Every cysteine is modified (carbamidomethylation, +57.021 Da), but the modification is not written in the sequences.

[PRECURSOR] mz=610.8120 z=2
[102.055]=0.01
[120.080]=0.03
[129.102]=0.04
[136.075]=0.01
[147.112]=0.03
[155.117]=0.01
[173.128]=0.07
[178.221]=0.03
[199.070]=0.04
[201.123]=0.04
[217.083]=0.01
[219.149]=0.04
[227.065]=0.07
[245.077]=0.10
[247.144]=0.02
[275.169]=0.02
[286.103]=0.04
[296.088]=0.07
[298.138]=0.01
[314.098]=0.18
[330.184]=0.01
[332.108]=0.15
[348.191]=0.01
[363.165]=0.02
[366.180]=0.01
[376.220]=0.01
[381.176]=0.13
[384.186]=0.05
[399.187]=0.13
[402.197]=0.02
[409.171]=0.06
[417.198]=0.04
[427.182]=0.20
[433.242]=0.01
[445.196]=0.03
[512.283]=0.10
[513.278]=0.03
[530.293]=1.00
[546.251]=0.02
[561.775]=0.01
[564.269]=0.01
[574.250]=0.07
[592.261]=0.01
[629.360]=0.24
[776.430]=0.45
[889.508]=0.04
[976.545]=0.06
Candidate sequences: {"EDSIFVPGTQK": "very high, 99%"}
Mods: none
Error: +0.8 ppm
Explained intensity: 82%
Cleavages seen: 9 of 10
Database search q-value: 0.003
Neutral mass: 1219.609 Da
Residues whose order the peaks leave open: E1-D2
Fragment annotation:
[102.055]=0.01 (a(1))
[120.080]=0.03 (immonium F)
[129.102]=0.04 (y(1)-H2O)
[136.075]=0.01 (unassigned)
[147.112]=0.03 (y(1))
[155.117]=0.01 (unassigned)
[173.128]=0.07 (internal SI-CO)
[178.221]=0.03 (unassigned)
[199.070]=0.04 (unassigned)
[201.123]=0.04 (internal SI)
[217.083]=0.01 (a(2))
[219.149]=0.04 (internal FV-CO)
[227.065]=0.07 (b(2)-H2O)
[245.077]=0.10 (b(2))
[247.144]=0.02 (internal FV)
[275.169]=0.02 (y(2))
[286.103]=0.04 (unassigned)
[296.088]=0.07 (unassigned)
[298.138]=0.01 (unassigned)
[314.098]=0.18 (b(3)-H2O)
[330.184]=0.01 (unassigned)
[332.108]=0.15 (b(3))
[348.191]=0.01 (internal SIF)
[363.165]=0.02 (unassigned)
[366.180]=0.01 (unassigned)
[376.220]=0.01 (y(3))
[381.176]=0.13 (unassigned)
[384.186]=0.05 (internal PGTQ)
[399.187]=0.13 (unassigned)
[402.197]=0.02 (unassigned)
[409.171]=0.06 (unassigned)
[417.198]=0.04 (a(4))
[427.182]=0.20 (b(4)-H2O)
[433.242]=0.01 (y(4))
[445.196]=0.03 (b(4))
[512.283]=0.10 (y(5)-H2O)
[513.278]=0.03 (unassigned)
[530.293]=1.00 (y(5))
[546.251]=0.02 (unassigned)
[561.775]=0.01 (unassigned)
[564.269]=0.01 (a(5))
[574.250]=0.07 (b(5)-H2O)
[592.261]=0.01 (b(5))
[629.360]=0.24 (y(6))
[776.430]=0.45 (y(7))
[889.508]=0.04 (y(8))
[976.545]=0.06 (y(9))

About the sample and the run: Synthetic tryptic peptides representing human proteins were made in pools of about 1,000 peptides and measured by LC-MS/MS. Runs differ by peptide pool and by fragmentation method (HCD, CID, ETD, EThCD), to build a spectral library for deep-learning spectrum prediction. Sample details: run type: standard; material: synthetic tryptic peptide pool. Setup: Orbitrap Fusion ETD, HCD. These are synthetic peptides, not a digest.